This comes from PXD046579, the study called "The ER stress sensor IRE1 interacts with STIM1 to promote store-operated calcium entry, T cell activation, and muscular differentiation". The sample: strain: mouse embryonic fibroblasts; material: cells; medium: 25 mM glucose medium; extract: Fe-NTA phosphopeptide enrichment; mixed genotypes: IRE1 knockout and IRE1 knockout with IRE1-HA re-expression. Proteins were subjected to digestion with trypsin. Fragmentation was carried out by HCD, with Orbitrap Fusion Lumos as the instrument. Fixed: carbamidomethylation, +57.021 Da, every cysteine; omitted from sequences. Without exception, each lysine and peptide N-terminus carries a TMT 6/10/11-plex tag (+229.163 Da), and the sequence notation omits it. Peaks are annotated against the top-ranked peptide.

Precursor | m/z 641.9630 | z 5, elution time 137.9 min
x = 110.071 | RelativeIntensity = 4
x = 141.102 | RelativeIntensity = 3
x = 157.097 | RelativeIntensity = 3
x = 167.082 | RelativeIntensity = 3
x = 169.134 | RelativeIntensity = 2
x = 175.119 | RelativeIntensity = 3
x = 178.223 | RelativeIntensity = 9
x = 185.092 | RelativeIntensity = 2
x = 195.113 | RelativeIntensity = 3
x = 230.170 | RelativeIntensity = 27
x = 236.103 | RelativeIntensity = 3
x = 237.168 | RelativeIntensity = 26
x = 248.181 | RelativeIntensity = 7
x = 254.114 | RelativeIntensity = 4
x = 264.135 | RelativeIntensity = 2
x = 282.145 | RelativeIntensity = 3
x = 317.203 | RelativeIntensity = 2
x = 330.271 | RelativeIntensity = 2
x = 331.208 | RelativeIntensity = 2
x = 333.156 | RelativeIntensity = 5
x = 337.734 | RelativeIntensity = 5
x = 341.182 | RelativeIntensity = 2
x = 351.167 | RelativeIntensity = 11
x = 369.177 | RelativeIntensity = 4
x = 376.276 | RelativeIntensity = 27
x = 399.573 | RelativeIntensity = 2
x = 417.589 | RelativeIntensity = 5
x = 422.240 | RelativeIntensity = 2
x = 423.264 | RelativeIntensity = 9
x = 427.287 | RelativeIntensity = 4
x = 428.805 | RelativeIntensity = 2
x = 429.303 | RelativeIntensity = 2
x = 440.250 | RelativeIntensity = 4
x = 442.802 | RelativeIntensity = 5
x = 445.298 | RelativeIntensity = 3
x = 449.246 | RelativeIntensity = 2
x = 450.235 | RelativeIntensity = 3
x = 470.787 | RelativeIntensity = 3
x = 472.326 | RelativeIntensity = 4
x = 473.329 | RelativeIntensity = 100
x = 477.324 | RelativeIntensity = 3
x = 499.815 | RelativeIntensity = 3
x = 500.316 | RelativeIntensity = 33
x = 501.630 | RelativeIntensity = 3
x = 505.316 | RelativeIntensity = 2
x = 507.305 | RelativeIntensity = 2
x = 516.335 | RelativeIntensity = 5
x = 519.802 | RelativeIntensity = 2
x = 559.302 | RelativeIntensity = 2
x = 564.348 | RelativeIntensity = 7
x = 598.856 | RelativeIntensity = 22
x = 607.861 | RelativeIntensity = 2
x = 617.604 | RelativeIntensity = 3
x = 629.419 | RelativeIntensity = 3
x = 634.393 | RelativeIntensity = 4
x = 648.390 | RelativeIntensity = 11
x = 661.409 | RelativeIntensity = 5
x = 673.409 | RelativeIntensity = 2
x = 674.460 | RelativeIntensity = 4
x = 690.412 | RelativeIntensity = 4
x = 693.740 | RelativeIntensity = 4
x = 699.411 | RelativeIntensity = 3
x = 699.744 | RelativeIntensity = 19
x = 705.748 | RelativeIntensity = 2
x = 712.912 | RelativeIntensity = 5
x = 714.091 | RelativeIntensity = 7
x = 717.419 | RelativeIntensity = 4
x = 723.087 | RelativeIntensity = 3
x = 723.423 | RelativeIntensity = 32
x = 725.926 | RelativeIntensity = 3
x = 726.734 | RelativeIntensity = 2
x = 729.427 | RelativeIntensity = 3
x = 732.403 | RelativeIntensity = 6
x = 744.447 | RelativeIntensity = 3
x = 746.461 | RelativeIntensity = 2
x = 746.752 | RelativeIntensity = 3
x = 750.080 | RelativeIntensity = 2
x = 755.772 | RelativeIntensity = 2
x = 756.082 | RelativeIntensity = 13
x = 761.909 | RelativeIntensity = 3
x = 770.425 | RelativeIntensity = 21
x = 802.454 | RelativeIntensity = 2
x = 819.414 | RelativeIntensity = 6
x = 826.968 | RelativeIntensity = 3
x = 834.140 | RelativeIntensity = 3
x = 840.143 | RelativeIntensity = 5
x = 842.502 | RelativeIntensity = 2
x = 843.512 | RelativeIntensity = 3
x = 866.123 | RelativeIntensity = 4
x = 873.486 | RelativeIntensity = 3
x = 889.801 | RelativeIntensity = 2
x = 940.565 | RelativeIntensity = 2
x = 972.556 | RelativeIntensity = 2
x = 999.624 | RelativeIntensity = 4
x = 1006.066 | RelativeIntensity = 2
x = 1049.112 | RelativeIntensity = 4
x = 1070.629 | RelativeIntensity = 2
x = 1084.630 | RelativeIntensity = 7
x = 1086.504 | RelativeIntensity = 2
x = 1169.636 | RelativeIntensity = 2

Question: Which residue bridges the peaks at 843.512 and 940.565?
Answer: Measured gap 97.053 versus residue mass 97.053: a match to proline (P).

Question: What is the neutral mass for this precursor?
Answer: Subtract 1.00728 from the m/z and multiply the result by 5: 3204.779 Da.

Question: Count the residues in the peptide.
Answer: It contains 21 residues.

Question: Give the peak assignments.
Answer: {"y1 +K": 376.276, "y2 +P": 473.329, "y2^2": 237.168, "y5 +SSV": 746.461, "y6 +P": 843.512, "y7 +P": 940.565, "y7^2": 470.787, "y12^2": 842.502, "b1 +S": 317.203, "b2 +K": 674.460, "b2^2": 337.734, "b4^2 +PL": 442.802, "b5 +D": 999.624, "b5^2": 500.316, "b6^2 +Q": 564.348, "b10^2": 819.414, "b13^3 +LSK": 732.403, "b14^3 +A": 756.082, "b7-98^2": 598.856, "b8-98^2": 648.390, "b9-98^2": 712.912, "b10-98^2": 770.425, "b11-98^2": 826.968, "b13-98^2": 1049.112, "b14-98^2": 1084.630, "internal PS-28": 157.097, "internal PS-18": 167.082, "internal PS": 185.092, "internal PP": 195.113, "internal PPS-18": 264.135, "internal PPS": 282.145, "internal PPSS": 369.177, "internal SK-18": 427.287, "internal KA": 429.303, "internal SK": 445.298, "internal SKA": 516.335, "internal LSKA": 629.419, "internal DLSK": 673.409, "whole tag": 230.170}

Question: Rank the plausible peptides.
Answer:
1. SKPLDQS[Phospho]VEDLSKAPPSSVPK, 0.99

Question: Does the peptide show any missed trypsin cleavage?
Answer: 1: after K13.

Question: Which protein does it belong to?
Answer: Formin-like protein 1 (Fmnl1, Q9JL26), residues 178 to 198.